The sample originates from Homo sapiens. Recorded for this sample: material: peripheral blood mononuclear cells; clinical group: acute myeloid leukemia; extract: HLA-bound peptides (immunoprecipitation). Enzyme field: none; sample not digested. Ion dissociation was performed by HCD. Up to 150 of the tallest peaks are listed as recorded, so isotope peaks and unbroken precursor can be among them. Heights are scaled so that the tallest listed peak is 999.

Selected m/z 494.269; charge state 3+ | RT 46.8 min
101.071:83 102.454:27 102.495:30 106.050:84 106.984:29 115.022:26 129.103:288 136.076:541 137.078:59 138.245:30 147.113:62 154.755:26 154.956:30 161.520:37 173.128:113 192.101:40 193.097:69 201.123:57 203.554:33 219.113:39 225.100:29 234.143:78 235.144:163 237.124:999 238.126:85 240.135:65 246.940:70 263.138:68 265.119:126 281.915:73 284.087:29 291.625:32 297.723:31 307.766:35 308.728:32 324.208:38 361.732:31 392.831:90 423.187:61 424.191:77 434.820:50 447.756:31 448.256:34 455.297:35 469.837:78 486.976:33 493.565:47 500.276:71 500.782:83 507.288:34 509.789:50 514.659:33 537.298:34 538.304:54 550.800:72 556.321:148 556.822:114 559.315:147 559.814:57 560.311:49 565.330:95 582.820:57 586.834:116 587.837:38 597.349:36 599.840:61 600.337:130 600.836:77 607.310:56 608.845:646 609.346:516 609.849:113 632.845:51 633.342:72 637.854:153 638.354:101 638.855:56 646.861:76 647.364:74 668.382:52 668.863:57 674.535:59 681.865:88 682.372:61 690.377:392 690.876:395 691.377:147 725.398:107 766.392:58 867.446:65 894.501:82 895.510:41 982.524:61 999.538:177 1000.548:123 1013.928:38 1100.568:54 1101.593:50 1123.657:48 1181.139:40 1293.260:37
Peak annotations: {"106.05": "y(1) +S", "234.14": "y(2) +K", "607.31": "y(5) +PFE", "559.32": "y(9) 2+", "608.85": "y(10) 2+ +V", "690.38": "y(11) 2+ +Y", "265.12": "b(2) +TY", "999.54": "y(8)-NH3", "500.28": "y(8)-NH3 2+", "599.84": "y(10)-H2O 2+", "600.34": "y(10)-NH3 2+", "681.87": "y(11)-NH3 2+", "1101.59": "b(9)-NH3", "550.80": "b(9)-H2O 2+", "237.12": "a(2)", "173.13": "int VT-CO", "201.12": "int VT", "235.14": "int YV-CO", "263.14": "int YV", "136.08": "immonium Y", "137.08": "immonium Y iso1", "238.13": "a(2) iso1", "500.78": "y(8)-NH3 2+ iso1", "559.81": "y(9) 2+ iso1", "560.31": "y(9) 2+ iso2", "600.84": "y(10)-NH3 2+ iso1", "609.35": "y(10) 2+ iso1", "609.85": "y(10) 2+ iso2", "682.37": "y(11)-NH3 2+ iso1", "690.88": "y(11) 2+ iso1", "691.38": "y(11) 2+ iso2", "1000.55": "y(8)-NH3 iso1"}
First choice: TYVTPRRPFEKS 99%
Mods: none | Theoretical neutral mass: 1479.7834 Da | Bonds covered: 6 of 11 | Residues the ladder does not order: T4-R7, P8-E10